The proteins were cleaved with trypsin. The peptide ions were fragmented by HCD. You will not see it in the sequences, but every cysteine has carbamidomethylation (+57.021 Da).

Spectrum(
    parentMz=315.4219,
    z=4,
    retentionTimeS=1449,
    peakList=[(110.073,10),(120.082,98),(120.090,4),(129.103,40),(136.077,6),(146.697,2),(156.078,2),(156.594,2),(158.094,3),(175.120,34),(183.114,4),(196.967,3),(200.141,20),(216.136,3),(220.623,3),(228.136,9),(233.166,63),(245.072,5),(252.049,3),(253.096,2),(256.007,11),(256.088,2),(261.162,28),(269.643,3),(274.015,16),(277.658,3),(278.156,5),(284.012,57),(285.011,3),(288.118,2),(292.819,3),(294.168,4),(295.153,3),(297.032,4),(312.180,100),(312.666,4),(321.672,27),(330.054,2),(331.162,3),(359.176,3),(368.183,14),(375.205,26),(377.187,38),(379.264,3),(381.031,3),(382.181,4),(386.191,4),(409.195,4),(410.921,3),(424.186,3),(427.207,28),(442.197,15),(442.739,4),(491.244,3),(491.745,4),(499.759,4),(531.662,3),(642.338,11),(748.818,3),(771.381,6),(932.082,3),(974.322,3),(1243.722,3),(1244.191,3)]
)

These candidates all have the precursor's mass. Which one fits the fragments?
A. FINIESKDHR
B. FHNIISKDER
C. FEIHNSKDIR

Option A. Looking at matched b and y ions, we get 13 for A, 1 for B and 1 for C.

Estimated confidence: 0.99
Ions assigned: 312.180 -> y2; 120.082 -> immonium F; 233.166 -> a2; 377.187 -> y6-18^2+; 175.120 -> y1; 261.162 -> b2; 427.207 -> y3; 321.672 -> y5^2+; 375.205 -> b3; 200.141 -> int. IN-28; 642.338 -> y5; 110.073 -> immonium H; 228.136 -> int. IN; 771.381 -> y6; 278.156 -> y4^2+; 442.739 -> y7^2+; 386.191 -> y6^2+; 312.666 -> y5-18^2+; 409.195 -> y3-18; 294.168 -> y2-18; 499.759 -> y8^2+; 491.745 -> y8-17^2+ isotope; 491.244 -> y8-17^2+; 216.136 -> int. SK; 331.162 -> int. SKD; 269.643 -> y4-17^2+; 295.153 -> y2-17; 158.094 -> y1-17; 253.096 -> int. DH; 156.594 -> y2^2+